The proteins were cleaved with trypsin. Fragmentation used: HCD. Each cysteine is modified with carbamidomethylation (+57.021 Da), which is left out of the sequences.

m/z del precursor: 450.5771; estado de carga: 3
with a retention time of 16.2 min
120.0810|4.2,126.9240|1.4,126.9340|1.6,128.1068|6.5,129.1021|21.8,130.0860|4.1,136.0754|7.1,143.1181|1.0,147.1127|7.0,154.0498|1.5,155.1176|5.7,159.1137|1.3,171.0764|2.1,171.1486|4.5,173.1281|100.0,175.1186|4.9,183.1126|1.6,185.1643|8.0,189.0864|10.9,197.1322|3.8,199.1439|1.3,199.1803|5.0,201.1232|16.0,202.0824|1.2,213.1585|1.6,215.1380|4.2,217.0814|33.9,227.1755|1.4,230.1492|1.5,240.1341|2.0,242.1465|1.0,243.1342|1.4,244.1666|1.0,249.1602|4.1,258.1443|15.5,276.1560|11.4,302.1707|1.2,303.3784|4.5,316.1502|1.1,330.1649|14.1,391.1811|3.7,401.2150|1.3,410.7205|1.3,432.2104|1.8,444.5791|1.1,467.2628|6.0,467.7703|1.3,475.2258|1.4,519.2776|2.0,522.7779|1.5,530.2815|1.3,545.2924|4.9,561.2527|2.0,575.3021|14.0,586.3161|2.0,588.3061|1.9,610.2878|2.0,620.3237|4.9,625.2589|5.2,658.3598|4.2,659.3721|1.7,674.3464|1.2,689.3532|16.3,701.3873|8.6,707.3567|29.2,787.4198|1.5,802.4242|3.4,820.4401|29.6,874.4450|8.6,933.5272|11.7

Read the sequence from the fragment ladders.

Since the precursor at m/z 450.5771 has charge 3+, its neutral mass is 1348.709 Da.

Start at 19.018 (water plus a proton) and follow the y series from the C-terminus:
y1 147.1127: +128.0949 = K
y2 276.1560: +129.0433 = E
y3 391.1811: +115.0251 = D
y4 519.2776: +128.0965 = K
y5 620.3237: +101.0461 = T
y6 707.3567: +87.0330 = S
y7 820.4401: +113.0834 = L/I
y8 933.5272: +113.0871 = L/I
How far from the last y ion to MH+? 416.19 = a gap, not read here

b ions: N-terminus first, starting mass one proton (1.007):
b2 201.1232: +200.1159 = maybe L/I + S, or T + V; order not shown
b ion 530.2815: +329.1583 = a gap, not read here

From b 201.1232, y 933.5272 and the neutral mass: 216.07 = maybe D + T, or E + S; order not shown

Combined: <gap 200.1159><gap 216.07>LLSTKDEK. These steps give only the mass of each gap. Any L could be I.

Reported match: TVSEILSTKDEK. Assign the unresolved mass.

TV weighs 200.116, for the gap of 200.1159.
SE weighs 216.075, for the gap of 216.07.
Peptide mass: 1348.709 Da (calculated).

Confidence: 0.99
Fragment ions: 147.1127 (y1); 276.1560 (y2); 391.1811 (y3); 519.2776 (y4); 620.3237 (y5); 707.3567 (y6); 820.4401 (y7); 410.7205 (y7 2+); 933.5272 (y8); 467.2628 (y8 2+); 575.3021 (y10 2+); 201.1232 (b2); 530.2815 (b5); 129.1021 (y1-H2O); 130.0860 (y1-NH3); 258.1443 (y2-H2O); 802.4242 (y7-H2O); 522.7779 (y9-H2O 2+); 183.1126 (b2-H2O); 173.1281 (a2); 171.0764 (internal-ST-H2O); 189.0864 (internal-ST); 199.1803 (internal-IL-CO); 215.1380 (internal-EI-CO); 217.0814 (internal-SE); 227.1755 (internal-IL); 230.1492 (internal-TK); 243.1342 (internal-EI); 302.1707 (internal-LST); 316.1502 (internal-VSE); 330.1649 (internal-SEI); 432.2104 (internal-STKD)